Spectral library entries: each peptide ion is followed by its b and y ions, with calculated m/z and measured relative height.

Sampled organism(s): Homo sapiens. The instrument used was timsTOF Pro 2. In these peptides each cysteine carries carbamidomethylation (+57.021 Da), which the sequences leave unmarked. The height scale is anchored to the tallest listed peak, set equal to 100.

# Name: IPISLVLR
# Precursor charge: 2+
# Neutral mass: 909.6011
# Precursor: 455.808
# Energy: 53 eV
"m/z","intensity","Ion"
"175.119","33","y1"
"211.144","18","b2"
"288.203","19","y2"
"324.228","3","b3"
"387.271","13","y3"
"411.260","22","b4"
"500.355","24","y4"
"587.388","75","y5"
"700.472","100","y6"
"797.524","17","y7"

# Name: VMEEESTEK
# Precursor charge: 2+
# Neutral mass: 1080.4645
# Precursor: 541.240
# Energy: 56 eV
"m/z","intensity","Ion"
"231.116","9","b2"
"276.155","41","y2"
"360.159","54","b3"
"377.203","62","y3"
"464.235","100","y4"
"489.201","73","b4"
"593.278","64","y5"
"722.320","21","y6"
"851.363","68","y7"
"982.403","89","y8"

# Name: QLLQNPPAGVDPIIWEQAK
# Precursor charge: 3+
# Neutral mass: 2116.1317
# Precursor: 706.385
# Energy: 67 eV
"m/z","intensity","Ion"
"218.150","100","y2"
"242.150","28","b2"
"346.208","71","y3"
"483.293","54","b4"
"597.336","86","b5"
"661.330","54","y5"
"694.388","61","b6"
"774.414","26","y6"
"919.500","47","b9"
"984.551","42","y8"
"1018.568","26","b10"
"1099.578","68","y9"

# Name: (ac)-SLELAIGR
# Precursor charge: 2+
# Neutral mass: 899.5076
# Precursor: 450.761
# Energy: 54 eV
"m/z","intensity","Ion"
"175.119","43","y1"
"232.140","21","y2"
"243.134","32","b2"
"345.224","20","y3"
"372.177","6","b3"
"416.262","54","y4"
"556.298","17","b5"
"658.388","100","y6"
"771.472","7","y7"

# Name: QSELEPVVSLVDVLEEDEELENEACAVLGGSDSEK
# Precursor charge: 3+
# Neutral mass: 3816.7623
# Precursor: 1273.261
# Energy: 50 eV
"m/z","intensity","Ion"
"345.140","73","b3"
"565.246","55","y5"
"679.289","51","y7"
"783.388","34","b7"
"891.442","47","y9"
"962.479","92","y10"
"969.489","64","b9"
"1122.510","100","y11"
"1181.641","65","b11"